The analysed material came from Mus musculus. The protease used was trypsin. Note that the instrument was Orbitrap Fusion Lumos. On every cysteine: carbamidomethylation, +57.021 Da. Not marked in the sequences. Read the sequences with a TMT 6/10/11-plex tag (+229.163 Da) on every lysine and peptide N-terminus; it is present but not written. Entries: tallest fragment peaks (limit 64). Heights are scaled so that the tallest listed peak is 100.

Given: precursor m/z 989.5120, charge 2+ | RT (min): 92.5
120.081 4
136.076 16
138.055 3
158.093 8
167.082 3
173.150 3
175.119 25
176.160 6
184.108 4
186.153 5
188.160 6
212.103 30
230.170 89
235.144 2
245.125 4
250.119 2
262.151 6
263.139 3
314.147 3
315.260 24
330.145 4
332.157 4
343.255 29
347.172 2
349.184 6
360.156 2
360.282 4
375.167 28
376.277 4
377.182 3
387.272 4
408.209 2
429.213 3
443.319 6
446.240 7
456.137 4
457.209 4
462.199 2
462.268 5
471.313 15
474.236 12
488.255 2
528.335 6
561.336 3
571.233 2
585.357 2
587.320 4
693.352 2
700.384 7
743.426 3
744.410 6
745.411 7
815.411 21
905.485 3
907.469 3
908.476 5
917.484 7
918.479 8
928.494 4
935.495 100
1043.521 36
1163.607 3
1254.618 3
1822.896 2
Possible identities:
- LQGGDDLDPNYVLSSR: 0.99
Modifications: only the fixed ones; Molecular formula: C82[13C]4H137N22[15N]O30; Precursor mass error: +4.5 ppm; Share of listed intensity explained: 82%; Protein match: Creatine kinase B-type (Ckb, Q04447); Residues: 115-130; Taxon: Mus musculus; Cleavage: one end was not made by the enzyme; Residues the ladder does not order: P9-N10
Peak assignments:
136.076: immonium Y
158.093: y1-NH3
175.119: y1
184.108: internal PN-CO
212.103: internal PN
230.170: whole tag
235.144: internal YV-CO
245.125: y2-NH3
262.151: y2
263.139: internal YV
315.260: a1
332.157: y3-NH3
343.255: b1
349.184: y3
375.167: internal PNY
377.182: internal NYV
443.319: a2
462.268: y4
471.313: b2
474.236: internal PNYV
528.335: b3
561.336: y5
585.357: b4
587.320: internal PNYVL
700.384: b5
815.411: b6
917.484: y8-H2O
918.479: y8-H2O 13C
928.494: b7
935.495: y8
1043.521: b8
1163.607: y10
1254.618: b10